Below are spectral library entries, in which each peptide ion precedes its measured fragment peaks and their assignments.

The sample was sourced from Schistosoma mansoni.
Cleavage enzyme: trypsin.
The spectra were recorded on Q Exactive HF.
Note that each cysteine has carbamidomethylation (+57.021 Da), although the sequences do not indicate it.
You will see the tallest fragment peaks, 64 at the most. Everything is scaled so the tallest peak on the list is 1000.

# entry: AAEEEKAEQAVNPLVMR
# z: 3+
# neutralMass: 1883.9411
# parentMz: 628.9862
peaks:
136.075 (55) 143.081 (129)[b2+] 147.112 (16) 158.092 (25)[y1-NH3+] 175.118 (134)[y1+]
195.113 (16) 199.715 (56) 201.087 (75)[int AE] 211.143 (84)[int PL] 214.118 (22)[int VN]
219.149 (78) 240.134 (77) 241.081 (31)[int EE-H2O] 247.144 (32) 249.123 (18)
259.092 (23)[int EE] 289.132 (48)[y2-NH3+] 306.158 (54)[y2+] 308.186 (52)[y5++] 310.211 (39)[int PLV]
325.187 (55)[int NPL] 329.145 (42)[int AEQ] 329.181 (47)[int EKA] 330.129 (18)[int AEE] 383.158 (16)[b4-H2O+]
405.227 (185)[y3+] 424.254 (19)[int VNPL] 440.215 (51) 472.287 (24) 511.249 (19)
512.200 (15)[b5-H2O+] 518.310 (134)[y4+] 528.277 (77) 547.431 (71) 569.258 (21)
586.283 (20) 598.336 (21)[y5-NH3+] 615.363 (1000)[y5+] 640.297 (34)[b6-H2O+] 658.307 (18)[b6+]
684.385 (20) 695.353 (31) 712.381 (94)[y6-NH3+] 715.320 (35) 723.355 (16)
729.341 (38)[b7+] 729.405 (878)[y6+] 740.375 (197) 769.350 (17) 828.473 (251)[y7+]
858.381 (93)[b8+] 897.387 (19) 899.415 (21) 899.505 (134)[y8+] 941.505 (107)
986.441 (55)[b9+] 1027.572 (61)[y9+] 1039.463 (33)[b10-H2O+] 1040.454 (37)[b10-NH3+] 1057.473 (144)[b10+]
1156.607 (111)[y10+] 1206.709 (22) 1227.648 (168)[y11+] 1690.761 (25)
Confidence: 99%